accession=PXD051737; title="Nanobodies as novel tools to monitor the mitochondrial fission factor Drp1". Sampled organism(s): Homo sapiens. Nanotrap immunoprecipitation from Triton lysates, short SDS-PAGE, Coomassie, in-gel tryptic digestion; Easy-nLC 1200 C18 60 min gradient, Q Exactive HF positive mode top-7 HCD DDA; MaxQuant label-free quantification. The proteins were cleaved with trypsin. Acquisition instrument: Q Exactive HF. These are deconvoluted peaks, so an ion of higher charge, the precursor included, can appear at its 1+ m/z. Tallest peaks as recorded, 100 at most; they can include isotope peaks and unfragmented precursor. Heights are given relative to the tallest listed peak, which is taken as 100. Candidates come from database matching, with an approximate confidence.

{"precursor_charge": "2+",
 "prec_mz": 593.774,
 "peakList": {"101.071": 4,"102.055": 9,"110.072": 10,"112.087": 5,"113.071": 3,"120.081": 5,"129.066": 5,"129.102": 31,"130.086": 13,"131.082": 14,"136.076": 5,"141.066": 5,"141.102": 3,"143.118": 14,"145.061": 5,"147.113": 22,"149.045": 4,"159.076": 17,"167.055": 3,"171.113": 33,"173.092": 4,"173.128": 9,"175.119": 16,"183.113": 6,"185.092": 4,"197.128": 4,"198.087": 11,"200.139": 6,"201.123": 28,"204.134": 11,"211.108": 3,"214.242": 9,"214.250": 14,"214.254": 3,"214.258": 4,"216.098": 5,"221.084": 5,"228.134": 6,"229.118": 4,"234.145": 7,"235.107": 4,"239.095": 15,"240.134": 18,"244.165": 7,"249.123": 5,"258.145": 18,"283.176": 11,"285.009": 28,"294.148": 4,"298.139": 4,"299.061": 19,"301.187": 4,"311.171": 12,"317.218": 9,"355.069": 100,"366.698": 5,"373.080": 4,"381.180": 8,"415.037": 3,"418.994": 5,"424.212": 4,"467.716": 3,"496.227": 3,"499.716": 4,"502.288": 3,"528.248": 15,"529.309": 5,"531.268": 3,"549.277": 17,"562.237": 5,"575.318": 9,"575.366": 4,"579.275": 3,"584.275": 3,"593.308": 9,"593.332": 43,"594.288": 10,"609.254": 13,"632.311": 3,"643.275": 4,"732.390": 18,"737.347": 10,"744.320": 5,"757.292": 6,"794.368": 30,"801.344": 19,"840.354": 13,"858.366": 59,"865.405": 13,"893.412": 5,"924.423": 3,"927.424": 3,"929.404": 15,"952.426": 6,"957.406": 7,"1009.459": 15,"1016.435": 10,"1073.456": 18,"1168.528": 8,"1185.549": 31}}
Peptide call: LGSAGGTDFSM[Oxidation]K [very strong, 99%]
Chemical formula: C49H79N13O19S
Calculated monoisotopic mass: 1185.5336 Da
Intensity explained: 39%
Backbone bonds with an ion: 11 of 11
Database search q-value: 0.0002
Source protein: Protein unc-45 homolog A (UNC45A, Q9H3U1)
Location: 505-516
Species: Homo sapiens
Observed mass: 1185.533 Da
Order not fixed by the main ion series: none
Labelled peaks:
imm. F 120.081
y1-18 129.102
y1-17 130.086
a2 143.118
y1 147.113
b2 171.113
int(GSA-18) 198.087
int(GSA) 216.098
b3-18 240.134
b3 258.145
y2 294.148
b4-18 311.171
y3 381.180
y10-18(2+) 499.716
y4 528.248
y5-64 579.275
y5 643.275
y7-64 737.347
y6 744.320
y8-64 794.368
y7 801.344
y8-18 840.354
y8 858.366
y9-64 865.405
y9 929.404
y11-64 1009.459
y10 1016.435
y11 1073.456